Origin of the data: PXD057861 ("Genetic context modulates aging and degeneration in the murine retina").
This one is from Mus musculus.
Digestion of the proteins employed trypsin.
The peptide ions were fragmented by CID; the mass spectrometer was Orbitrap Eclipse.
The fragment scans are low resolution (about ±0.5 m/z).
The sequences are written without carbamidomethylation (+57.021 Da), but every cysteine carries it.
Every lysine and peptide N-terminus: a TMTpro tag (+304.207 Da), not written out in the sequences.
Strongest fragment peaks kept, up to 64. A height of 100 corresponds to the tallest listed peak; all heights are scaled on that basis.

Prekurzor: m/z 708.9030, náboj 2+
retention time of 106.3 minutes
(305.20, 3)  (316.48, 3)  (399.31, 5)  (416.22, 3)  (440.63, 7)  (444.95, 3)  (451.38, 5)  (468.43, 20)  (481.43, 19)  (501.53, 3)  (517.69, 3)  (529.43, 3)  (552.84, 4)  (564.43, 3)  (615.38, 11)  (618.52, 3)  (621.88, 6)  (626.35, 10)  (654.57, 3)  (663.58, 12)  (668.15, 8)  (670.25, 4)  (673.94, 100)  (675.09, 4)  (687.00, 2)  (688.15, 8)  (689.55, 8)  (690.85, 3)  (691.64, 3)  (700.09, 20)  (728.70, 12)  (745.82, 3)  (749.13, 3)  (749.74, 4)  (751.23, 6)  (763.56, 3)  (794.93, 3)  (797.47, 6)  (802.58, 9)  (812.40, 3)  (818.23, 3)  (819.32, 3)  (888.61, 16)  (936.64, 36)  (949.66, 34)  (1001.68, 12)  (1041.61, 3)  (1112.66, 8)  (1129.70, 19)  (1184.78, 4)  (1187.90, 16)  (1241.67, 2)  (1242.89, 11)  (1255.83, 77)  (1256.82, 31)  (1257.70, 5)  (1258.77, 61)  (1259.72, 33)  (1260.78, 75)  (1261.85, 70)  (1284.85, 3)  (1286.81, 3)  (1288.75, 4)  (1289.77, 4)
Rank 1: YFLCLQLR [99%]
Modified residues: only the fixed ones | Formula: C60[13C]7H106N14[15N]2O15S | Monoisotopic mass: 1415.7920 Da | Share of listed intensity explained: 22% | Bond coverage: 7 of 7 | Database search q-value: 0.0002 | Source protein: Band 4.1-like protein 2 (Epb41l2, O70318) | Position in protein: 304-311 | Organism: Mus musculus | Order not shown by the fragments: none
Peak identities:
  949.66 y7
  468.43 b1
  700.09 precursor-H2O²⁺
  1129.70 b6
  888.61 b4
  728.70 b3
  1001.68 b5
  615.38 b2
  1242.89 b7
  802.58 y6
  689.55 y5
  1112.66 b6-NH3
  399.31 y3-NH3
  529.43 y4